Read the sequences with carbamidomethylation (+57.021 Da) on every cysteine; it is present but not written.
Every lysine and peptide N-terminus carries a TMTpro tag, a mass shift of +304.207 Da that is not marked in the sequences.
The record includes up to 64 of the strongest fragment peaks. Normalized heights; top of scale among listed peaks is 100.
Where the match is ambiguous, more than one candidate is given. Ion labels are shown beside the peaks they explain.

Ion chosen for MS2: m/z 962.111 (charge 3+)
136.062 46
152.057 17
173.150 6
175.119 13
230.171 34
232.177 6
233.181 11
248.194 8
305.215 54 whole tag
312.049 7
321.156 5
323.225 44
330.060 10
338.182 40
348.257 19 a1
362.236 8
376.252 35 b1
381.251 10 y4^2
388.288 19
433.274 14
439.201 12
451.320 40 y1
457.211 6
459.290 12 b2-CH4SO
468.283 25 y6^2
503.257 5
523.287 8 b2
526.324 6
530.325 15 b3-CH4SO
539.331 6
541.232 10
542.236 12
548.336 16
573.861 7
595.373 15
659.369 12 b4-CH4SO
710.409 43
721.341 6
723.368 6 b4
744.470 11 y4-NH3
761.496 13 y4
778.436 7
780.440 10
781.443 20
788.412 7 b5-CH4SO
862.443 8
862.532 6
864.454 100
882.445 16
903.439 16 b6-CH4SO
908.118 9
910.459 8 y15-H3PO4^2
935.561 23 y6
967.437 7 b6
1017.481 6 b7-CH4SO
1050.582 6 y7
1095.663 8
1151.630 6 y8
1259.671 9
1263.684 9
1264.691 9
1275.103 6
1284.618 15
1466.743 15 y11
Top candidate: AM[Oxidation]AEEDNGS[Phospho]IGEETDSSPGRK
ID confidence: 99%
Calculated monoisotopic mass: 2883.3091 Da
Cleavages seen: 10 of 20
From protein: Stromal interaction molecule 1 (Stim1, P70302)
Protein positions: 652-672
Protein's organism: Mus musculus
Observed mass: 2883.311 Da
Residues whose order the peaks leave open: A3-E4, E5-D6, N7-I10, G11-E13, P18-R20

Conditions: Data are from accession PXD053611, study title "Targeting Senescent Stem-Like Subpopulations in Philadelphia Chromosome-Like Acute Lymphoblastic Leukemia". Taxon: Mus musculus. Cells were lysed, digested, desalted and labelled with TMT16, then pooled. The pool was separated by high-pH HPLC into 40 fractions concatenated to 20. Phosphopeptides were enriched with TiO2 and analysed on a Q Exactive HF. Experimental condition: run type: fraction series; material: leukemia cells from xenograft; health: CRLF2-rearranged Ph-like B-cell acute lymphoblastic leukemia; treatment: ruxolitinib in vivo; extract: TiO2 phosphopeptide enrichment; mixed channels: ruxolitinib 0, 3, 7, 28, 56 days in two xenograft models; fraction: 18. For digestion, trypsin was used. Acquisition: HCD on Q Exactive HF.